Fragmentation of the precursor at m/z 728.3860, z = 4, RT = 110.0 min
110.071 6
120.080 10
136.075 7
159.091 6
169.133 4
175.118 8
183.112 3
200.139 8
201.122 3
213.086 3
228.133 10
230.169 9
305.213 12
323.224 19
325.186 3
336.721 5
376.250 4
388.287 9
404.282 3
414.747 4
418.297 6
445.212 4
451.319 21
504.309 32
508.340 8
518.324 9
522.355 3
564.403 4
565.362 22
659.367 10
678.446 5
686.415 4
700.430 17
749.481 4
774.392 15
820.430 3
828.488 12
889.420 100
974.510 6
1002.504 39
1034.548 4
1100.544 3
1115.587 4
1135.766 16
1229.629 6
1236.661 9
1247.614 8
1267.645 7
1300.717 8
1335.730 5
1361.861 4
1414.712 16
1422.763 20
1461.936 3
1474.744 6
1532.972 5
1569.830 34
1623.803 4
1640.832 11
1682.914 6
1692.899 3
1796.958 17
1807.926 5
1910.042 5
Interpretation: (+304.21)-AQPVQVAEGSEPDSFWEALGGK(+304.21) - very likely, 90%
Modified residues: a TMTpro tag on the N-terminus and a TMTpro tag on K22; Molecular formula: C118[13C]14H202N28[15N]4O41; Theoretical neutral mass: 2909.5056 Da; Error: +3.2 ppm; Intensity explained: 25%; Backbone bonds with an ion: 9 of 21; Source protein: Gelsolin (GSN, Q3SX14); Location: 576-597; Protein's organism: Bos taurus; Precursor neutral mass: 2909.515 Da; Residues whose order the peaks leave open: P3-V4, V6-E17
Fragment matches: 120.080 (Imm-F), 159.091 (Imm-W), 228.133 (int LGG), 305.213 (whole tag), 325.186 (int QPV), 376.250 (b1), 451.319 (y1), 504.309 (b2), 508.340 (y2), 565.362 (y3), 678.446 (y4), 700.430 (b4), 749.481 (y5), 828.488 (b5)

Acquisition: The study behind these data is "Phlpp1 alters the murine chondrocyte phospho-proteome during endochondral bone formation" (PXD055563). The sample was sourced from Mus musculus. Conditions of this sample: material: chondrocytes; extract: total protein (unenriched); fraction: 02. Protein cleavage by trypsin. Which instrument? Orbitrap Fusion Lumos.